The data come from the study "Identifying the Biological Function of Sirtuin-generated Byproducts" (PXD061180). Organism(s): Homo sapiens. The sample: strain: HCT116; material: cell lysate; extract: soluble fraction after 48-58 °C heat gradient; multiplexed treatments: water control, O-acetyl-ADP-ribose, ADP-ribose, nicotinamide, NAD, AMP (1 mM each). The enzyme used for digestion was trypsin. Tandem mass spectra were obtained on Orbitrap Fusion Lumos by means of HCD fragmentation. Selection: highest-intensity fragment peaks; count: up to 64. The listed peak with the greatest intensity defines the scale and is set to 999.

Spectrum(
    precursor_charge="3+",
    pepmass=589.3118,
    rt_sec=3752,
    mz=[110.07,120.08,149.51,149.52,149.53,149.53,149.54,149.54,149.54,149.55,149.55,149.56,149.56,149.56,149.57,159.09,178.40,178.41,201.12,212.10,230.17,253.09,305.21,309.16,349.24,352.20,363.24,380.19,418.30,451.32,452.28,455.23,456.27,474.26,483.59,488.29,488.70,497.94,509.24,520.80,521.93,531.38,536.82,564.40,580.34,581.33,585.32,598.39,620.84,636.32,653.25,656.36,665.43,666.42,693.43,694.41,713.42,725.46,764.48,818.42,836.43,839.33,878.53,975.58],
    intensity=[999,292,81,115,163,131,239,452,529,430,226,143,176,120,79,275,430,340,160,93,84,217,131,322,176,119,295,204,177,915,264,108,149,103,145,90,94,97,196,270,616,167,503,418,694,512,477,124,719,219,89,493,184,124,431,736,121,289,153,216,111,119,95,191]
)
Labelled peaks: y4 at 455.23; b1 at 418.30; b2 at 531.38; b4 at 725.46; b4 2+ at 363.24; b5 2+ at 456.27; b6 2+ at 520.80; b7 2+ at 585.32; b8 2+ at 620.84; b9 2+ at 656.36; imm. H at 110.07; imm. W at 159.09; cleaved tag at 305.21
Top hit: [TMTpro]-LLGHWEEAAHDLA
P(correct): 99%
Mods: a TMTpro tag on the N-terminus
Chemical formula: C74[13C]7H121N19[15N]2O23
Calculated mass: 1764.9120 Da
Mass error: +0.9 ppm
Backbone bonds with an ion: 8 of 12
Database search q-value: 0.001
Precursor neutral mass: 1764.914 Da
Peptide ends: one end was not made by the enzyme